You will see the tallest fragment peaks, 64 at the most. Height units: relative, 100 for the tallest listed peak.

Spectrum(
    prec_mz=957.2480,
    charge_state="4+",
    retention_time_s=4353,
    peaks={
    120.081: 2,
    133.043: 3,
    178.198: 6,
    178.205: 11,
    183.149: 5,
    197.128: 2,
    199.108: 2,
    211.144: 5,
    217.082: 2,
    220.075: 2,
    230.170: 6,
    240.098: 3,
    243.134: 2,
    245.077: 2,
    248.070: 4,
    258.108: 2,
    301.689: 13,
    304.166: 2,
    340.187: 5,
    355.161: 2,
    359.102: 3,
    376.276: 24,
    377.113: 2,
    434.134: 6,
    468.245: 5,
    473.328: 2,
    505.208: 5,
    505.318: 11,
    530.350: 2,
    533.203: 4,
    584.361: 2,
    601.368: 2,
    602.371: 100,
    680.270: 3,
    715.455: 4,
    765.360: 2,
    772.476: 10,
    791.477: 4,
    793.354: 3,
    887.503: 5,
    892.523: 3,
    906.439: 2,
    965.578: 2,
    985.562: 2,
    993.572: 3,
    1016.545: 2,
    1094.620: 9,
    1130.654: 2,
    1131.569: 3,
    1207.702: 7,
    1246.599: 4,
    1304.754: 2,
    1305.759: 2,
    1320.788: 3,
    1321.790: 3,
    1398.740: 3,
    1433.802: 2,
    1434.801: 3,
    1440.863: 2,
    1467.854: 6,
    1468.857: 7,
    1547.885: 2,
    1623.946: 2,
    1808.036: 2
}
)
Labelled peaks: {"imm F": 120.08, "a1": 133.04, "int PL-CO": 183.15, "int PV": 197.13, "int TP": 199.11, "int PL": 211.14, "int SE": 217.08, "a2": 220.08, "intact tag": 230.17, "int EQ-H2O": 240.10, "int LE": 243.13, "int DE": 245.08, "b2": 248.07, "int EQ": 258.11, "y3^2": 301.69, "int GVF": 304.17, "int EPL": 340.19, "b3-H2O": 359.10, "y1": 376.28, "b3": 377.11, "b4": 434.13, "int PLEQ": 468.25, "a5": 505.21, "y2": 505.32, "b5": 533.20, "y3-H2O": 584.36, "y3": 602.37, "b6": 680.27, "y4": 715.46, "a7": 765.36, "y5": 772.48, "b7": 793.35, "y6": 887.50, "b8": 906.44, "y7": 1016.55, "y8": 1131.57, "y9": 1246.60}
Match: C[Carbamidomethyl]SEGVFLLTTTPRPVIVEPLEQLDDEDGLPEK[TMT6plex]
Reliability: very high, 99%
Lower-ranked matches: -
Mods: carbamidomethylation on C1 and a TMT 6/10/11-plex tag on K32; Formula: C166[13C]4H274N39[15N]O57S; Monoisotopic mass: 3824.9597 Da; Precursor mass error: +0.8 ppm; Share of listed intensity explained: 73%; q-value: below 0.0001; Source protein: Splicing factor, proline- and glutamine-rich (Sfpq, Q8VIJ6); Residues: 423-454; Precursor neutral mass: 3824.963 Da; Stretches of unproven order: C1-S2, T9-L23

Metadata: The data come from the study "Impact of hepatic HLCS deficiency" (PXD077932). Source species: Mus musculus. Recorded for this sample: run type: fraction series; material: liver; genotype: Hlcs floxed; time: 24 h fasted; tmt mix: eGFP-injected control and iCre-injected Hlcs liver knockout; fraction: 16. Digestion: trypsin. Fragment spectra were generated by HCD and measured on Orbitrap Fusion Lumos.